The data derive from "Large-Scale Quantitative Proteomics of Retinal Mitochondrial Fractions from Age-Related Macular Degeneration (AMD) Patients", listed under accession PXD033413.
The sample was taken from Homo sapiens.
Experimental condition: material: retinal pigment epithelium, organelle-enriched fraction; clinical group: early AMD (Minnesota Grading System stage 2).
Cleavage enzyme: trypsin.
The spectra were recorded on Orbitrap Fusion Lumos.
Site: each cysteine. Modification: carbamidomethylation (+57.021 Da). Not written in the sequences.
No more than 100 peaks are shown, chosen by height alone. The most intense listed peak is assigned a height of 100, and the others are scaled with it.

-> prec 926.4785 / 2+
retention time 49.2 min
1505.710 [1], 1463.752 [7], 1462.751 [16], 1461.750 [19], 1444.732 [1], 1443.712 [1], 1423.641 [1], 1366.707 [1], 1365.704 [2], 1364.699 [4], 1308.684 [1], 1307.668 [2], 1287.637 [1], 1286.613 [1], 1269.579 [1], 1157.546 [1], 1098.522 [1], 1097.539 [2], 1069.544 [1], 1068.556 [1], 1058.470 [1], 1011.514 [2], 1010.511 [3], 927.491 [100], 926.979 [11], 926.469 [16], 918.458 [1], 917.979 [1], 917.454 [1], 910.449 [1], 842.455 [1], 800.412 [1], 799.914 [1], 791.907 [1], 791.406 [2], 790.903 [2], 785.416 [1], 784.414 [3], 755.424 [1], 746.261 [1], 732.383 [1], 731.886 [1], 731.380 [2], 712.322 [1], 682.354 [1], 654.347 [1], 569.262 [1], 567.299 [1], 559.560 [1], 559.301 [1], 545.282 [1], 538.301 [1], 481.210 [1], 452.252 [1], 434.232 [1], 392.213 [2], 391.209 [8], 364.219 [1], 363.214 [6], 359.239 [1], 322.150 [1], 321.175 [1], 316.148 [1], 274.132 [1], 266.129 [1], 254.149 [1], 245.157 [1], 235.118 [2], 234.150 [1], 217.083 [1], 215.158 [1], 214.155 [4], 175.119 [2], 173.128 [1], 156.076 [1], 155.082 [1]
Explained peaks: b2 = 155.082; y1 = 175.119; int. HP = 235.118; b3 = 254.149; a4 = 363.214; a4 M+1 = 364.219; b4 = 391.209; b4 M+1 = 392.213; int. PGPLS = 452.252; b6 = 545.282; y5 = 559.301; y12²⁺ = 654.347; y14²⁺ = 731.380; y14²⁺ M+1 = 731.886; y14²⁺ M+2 = 732.383; b8 = 755.424; y7 = 784.414; y7 M+1 = 785.416; y15-H2O²⁺ = 790.903; y15-NH3²⁺ = 791.406; y15-NH3²⁺ M+1 = 791.907; y15²⁺ = 799.914; y15²⁺ M+1 = 800.412; b9 = 842.455; precursor-NH3²⁺ = 917.979; y9 = 1010.511; y9 M+1 = 1011.514; b11 = 1068.556; y10 = 1097.539; y12 = 1307.668; y13 = 1364.699; y13 M+1 = 1365.704; y13 M+2 = 1366.707; y14-NH3 = 1444.732; y14 = 1461.750; y14 M+1 = 1462.751; y14 M+2 = 1463.752
Candidates, best first:
1) GPVHPGPLSPEPQPMGVR (99%)
Modifications: none; Error: -2.0 ppm; Explained intensity: 40%; Bonds covered: 10 of 17; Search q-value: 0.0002; Observed mass: 1850.942 Da; Cleavage: one end was not made by the enzyme; Order not shown by the fragments: G1-P2, P7-L8, P10-E11, P12-Q13, P14-V17